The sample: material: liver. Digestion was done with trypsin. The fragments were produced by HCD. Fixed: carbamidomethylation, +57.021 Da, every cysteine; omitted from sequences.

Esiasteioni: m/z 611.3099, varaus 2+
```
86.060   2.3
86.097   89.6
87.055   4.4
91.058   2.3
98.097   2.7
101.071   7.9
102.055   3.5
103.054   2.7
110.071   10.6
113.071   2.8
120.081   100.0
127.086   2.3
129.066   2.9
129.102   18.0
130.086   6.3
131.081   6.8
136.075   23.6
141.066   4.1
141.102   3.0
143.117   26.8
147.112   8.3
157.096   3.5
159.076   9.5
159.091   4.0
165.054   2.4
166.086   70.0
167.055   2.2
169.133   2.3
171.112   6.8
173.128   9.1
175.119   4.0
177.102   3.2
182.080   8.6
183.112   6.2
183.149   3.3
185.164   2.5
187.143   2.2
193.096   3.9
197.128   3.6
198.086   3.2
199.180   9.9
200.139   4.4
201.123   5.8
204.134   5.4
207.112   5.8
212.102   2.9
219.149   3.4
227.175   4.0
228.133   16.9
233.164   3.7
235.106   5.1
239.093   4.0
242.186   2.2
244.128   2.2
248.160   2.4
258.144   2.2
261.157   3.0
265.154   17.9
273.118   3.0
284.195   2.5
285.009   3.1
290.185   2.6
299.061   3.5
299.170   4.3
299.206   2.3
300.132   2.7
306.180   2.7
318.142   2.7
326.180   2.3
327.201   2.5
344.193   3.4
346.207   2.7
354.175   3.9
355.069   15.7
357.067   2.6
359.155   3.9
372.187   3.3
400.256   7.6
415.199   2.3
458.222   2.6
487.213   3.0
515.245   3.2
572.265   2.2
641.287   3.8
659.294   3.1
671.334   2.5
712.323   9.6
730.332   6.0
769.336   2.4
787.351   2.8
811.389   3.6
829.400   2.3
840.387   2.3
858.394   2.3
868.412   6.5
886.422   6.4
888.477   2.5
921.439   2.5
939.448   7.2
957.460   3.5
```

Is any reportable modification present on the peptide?
Negative.

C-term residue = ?
Phenylalanine (F).

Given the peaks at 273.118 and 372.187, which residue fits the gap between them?
Here the gap is 99.069, a match for valine (V) with its residue mass of 99.068.

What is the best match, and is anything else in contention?
GTGGVDTAAVGAVF, probability 99%

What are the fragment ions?
imm(F) at 120.081 | a(2) at 131.081 | b(2)-H2O at 141.066 | b(2) at 159.076 | y(1) at 166.086 | b(3)-H2O at 198.086 | int(AVG) at 228.133 | int(TAA) at 244.128 | y(2) at 265.154 | b(4) at 273.118 | int(AAVG) at 299.170 | int(VGAV) at 327.201 | a(5) at 344.193 | b(5)-H2O at 354.175 | int(DTAA) at 359.155 | b(5) at 372.187 | b(6) at 487.213 | b(8)-H2O at 641.287 | b(8) at 659.294 | b(9)-H2O at 712.323 | b(9) at 730.332 | b(10)-H2O at 811.389 | b(10) at 829.400 | b(11)-H2O at 868.412 | b(11) at 886.422 | b(12)-H2O at 939.448 | b(12) at 957.460

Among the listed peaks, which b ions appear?
b2, b4, b5, b6, b8, b9, b10, b11 and b12.

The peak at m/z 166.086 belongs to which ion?
m/z 166.086: y(1), the last residue (F), charge 1+.